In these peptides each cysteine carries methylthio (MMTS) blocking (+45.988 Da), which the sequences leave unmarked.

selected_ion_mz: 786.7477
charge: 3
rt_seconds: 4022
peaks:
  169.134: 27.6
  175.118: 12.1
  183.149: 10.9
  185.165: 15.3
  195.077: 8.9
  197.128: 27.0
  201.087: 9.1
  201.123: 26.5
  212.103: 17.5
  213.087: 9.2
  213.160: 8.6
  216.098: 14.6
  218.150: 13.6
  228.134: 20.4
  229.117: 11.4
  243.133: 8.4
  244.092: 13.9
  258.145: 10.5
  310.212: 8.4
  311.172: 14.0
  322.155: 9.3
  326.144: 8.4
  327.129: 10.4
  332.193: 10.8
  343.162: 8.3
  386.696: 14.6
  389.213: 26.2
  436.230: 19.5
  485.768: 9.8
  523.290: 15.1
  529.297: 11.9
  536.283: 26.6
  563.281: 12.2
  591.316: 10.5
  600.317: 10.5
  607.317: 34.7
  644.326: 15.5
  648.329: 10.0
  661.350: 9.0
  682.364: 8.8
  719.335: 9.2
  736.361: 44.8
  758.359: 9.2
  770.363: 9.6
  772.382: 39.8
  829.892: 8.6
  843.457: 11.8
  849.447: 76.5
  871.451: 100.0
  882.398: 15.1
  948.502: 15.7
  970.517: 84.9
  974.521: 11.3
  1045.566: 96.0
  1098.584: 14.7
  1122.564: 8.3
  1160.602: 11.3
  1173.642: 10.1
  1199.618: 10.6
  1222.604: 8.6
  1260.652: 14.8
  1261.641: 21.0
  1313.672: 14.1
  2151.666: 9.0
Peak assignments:
m/z 218.150: y(2)
m/z 332.193: y(3)
m/z 389.213: y(4)
m/z 536.283: y(5)
m/z 607.317: y(6)
m/z 736.361: y(7)
m/z 849.447: y(8)
m/z 948.502: y(9)
m/z 1045.566: y(10)
m/z 523.290: y(10)(2+)
m/z 1260.652: y(12)
m/z 529.297: b(5)
m/z 644.326: b(6)
m/z 772.382: b(7)
m/z 386.696: b(7)(2+)
m/z 871.451: b(8)
m/z 436.230: b(8)(2+)
m/z 970.517: b(9)
m/z 485.768: b(9)(2+)
m/z 1098.584: b(10)
m/z 1199.618: b(11)
m/z 600.317: b(11)(2+)
m/z 1313.672: b(12)
m/z 201.123: y(2)-NH3
m/z 719.335: y(7)-NH3
m/z 591.316: b(11)-H2O(2+)
m/z 648.329: b(12)-H2O(2+)
m/z 843.457: a(8)
m/z 169.134: int. PV-CO
m/z 185.165: int. VL-CO
m/z 197.128: int. PV
m/z 201.087: int. EA
m/z 212.103: int. NP
m/z 213.160: int. VL
m/z 216.098: int. TN
m/z 228.134: int. QV
m/z 243.133: int. LE
m/z 244.092: int. DQ
m/z 258.145: int. GSL
m/z 310.212: int. PVL
m/z 311.172: int. NPV
m/z 343.162: int. DQV
Suggested sequence: KGSLE[Methyl]DQVVQTNPVLEAFGNAK (confidence 80%); or K[Methyl]GSLEDQVVQTNPVLEAFGNAK (confidence 5%); or none of these (confidence 15%)
The doubt is over which residue is modified.
Protein: Myosin heavy chain, muscle-like isoform X2 (LOC103524328, A0A3Q0JLG5)
Residues: 213-234
Neutral mass: 2357.221 Da

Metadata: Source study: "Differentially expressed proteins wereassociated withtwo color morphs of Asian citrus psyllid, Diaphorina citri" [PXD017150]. This one is from Diaphorina citri. Proteolytic enzyme: trypsin. Tandem mass spectra were obtained on Q Exactive.